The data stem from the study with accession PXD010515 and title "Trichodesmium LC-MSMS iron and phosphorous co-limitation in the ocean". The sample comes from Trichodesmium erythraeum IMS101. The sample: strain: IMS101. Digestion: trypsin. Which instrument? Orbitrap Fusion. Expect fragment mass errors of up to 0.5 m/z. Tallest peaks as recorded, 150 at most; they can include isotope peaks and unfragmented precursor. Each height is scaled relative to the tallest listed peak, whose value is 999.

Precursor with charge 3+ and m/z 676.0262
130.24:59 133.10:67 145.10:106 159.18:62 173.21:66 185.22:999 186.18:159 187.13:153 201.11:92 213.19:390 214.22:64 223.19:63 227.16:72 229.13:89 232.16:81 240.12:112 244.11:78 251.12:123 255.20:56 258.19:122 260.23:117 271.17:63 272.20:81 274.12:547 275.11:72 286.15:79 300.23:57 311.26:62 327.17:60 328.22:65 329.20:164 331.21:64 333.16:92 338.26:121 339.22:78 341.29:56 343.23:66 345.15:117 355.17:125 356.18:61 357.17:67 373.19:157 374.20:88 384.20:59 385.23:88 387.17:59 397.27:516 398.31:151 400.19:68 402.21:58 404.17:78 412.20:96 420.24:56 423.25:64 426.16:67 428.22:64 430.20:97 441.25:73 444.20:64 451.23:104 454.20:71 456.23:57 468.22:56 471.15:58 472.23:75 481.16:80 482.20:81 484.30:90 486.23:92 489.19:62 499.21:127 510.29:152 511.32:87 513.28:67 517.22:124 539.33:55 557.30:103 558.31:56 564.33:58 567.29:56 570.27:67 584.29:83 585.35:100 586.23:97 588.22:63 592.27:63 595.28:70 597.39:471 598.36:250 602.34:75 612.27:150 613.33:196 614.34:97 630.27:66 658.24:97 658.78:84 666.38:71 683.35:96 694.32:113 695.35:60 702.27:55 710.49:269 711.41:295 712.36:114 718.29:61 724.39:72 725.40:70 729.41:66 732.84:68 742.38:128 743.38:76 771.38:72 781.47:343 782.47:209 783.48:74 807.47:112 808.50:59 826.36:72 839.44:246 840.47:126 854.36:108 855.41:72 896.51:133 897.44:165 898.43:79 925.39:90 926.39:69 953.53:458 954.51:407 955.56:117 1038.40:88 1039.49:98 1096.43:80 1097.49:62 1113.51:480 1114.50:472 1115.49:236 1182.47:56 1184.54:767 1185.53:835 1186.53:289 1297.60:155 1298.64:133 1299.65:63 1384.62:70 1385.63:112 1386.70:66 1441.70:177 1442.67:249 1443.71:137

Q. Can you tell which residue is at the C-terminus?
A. Residue: lysine (K).

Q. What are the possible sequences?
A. IVSGEVGSIAC(cam)GDALSLHLK (0.99)

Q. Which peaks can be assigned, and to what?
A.
- a2, 185.22
- b2, 213.19
- y2, 260.23
- a3, 272.20
- b3, 300.23
- a4, 329.20
- b4, 357.17
- y3, 397.27
- y3 iso1, 398.31
- b5-18, 468.22
- b5, 486.23
- y4, 510.29
- b6-18, 567.29
- b6, 585.35
- y5, 597.39
- b14^2, 658.78
- y6, 710.49
- b8-18, 711.41
- b8-18 iso1, 712.36
- b8, 729.41
- y7, 781.47
- y7 iso1, 782.47
- y8, 896.51
- y9, 953.53
- y10, 1113.51
- y11, 1184.54
- y12, 1297.60
- y13, 1384.62
- y14, 1441.70

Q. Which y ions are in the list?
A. y2, y3, y4, y5, y6, y7, y8, y9, y10, y11, y12, y13 and y14.

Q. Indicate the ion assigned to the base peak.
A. m/z 185.22 is due to a2, that is, the first 2 residues (IV), charge 1+, minus CO.

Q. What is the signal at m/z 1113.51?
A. The identity of the m/z 1113.51 peak is y10: the last 10 residues (CGDALSLHLK), charge 1+.